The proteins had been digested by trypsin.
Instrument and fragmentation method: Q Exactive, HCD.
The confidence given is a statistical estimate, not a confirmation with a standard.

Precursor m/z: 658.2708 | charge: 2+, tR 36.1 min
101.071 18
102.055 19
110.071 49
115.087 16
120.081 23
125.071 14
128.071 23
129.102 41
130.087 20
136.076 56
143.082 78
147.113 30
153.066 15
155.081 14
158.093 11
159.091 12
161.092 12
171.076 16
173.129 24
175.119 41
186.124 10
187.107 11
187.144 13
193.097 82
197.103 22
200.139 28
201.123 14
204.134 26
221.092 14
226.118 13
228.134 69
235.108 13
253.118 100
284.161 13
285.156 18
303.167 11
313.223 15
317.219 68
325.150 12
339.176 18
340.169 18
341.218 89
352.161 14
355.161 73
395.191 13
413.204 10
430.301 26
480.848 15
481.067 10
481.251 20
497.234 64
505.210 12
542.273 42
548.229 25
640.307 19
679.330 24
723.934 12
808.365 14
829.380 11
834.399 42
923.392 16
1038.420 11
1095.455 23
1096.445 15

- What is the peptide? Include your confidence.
  GYGDN[+0.9840]EHGFYR [99%]

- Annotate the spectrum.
  E immonium at 102.055; H immonium at 110.071; F immonium at 120.081; Y immonium at 136.076; y1-NH3 at 158.093; y1 at 175.119; a2 at 193.097; b2 at 221.092; y5^2 at 340.169; y4 at 542.273; y9^2 at 548.229; y5 at 679.330; y6 at 808.365; y7 at 923.392; y8 at 1038.420; y9 at 1095.455

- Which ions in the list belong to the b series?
  b2.

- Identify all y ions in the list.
  y1, y4, y5, y6, y7, y8 and y9.